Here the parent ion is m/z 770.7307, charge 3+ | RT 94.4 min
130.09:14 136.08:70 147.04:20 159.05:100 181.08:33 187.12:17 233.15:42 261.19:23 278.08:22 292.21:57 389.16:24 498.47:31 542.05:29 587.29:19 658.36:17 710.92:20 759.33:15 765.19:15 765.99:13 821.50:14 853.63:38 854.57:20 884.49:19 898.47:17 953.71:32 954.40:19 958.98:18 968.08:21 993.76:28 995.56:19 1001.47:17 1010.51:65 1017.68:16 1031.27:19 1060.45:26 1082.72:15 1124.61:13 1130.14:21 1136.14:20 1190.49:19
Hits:
  YQLSIHELEDSPTGHLLVMK (0.90)
Formula: C103H164N26O32S; Theoretical neutral mass: 2309.1726 Da; Precursor error: -1.0 ppm; Share of listed intensity explained: 48%; Bond coverage: 8 of 19; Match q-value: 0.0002; Residues the ladder does not order: Y1-Q2, S4-I5, H6-D10, T13-V18
Assignments:
136.08	immonium Y
1010.51	y18++
292.21	b2+
853.63	y15++
953.71	y17++
498.47	y9++
542.05	y10++
261.19	y2-NH3+
278.08	y2+
147.04	y1+
995.56	y9+
587.29	b5-H2O+
958.98	b17-NH3++ or b17-H2O++
658.36	b11++
898.47	y8+
1082.72	b19++ or y10+
130.09	y1-NH3+

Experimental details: Taxonomy: Danio rerio. The study characterises extracellular vesicles (exosomes) in zebrafish using CD63-pHluorin as a marker. EVs from cultured zebrafish fibroblasts were profiled first. Then EVs from dissociated 3 dpf embryos expressing CD63-pHluorin in the yolk syncytial layer were enriched by GFP-trap and compared with a background pull-down from non-expressing control embryos. Recorded for this sample: material: extracellular vesicles. Proteolytic enzyme: trypsin. The peptide ions were fragmented by HCD; the mass spectrometer was LTQ Orbitrap. Low-resolution MS/MS; allow 0.5 m/z on fragment masses.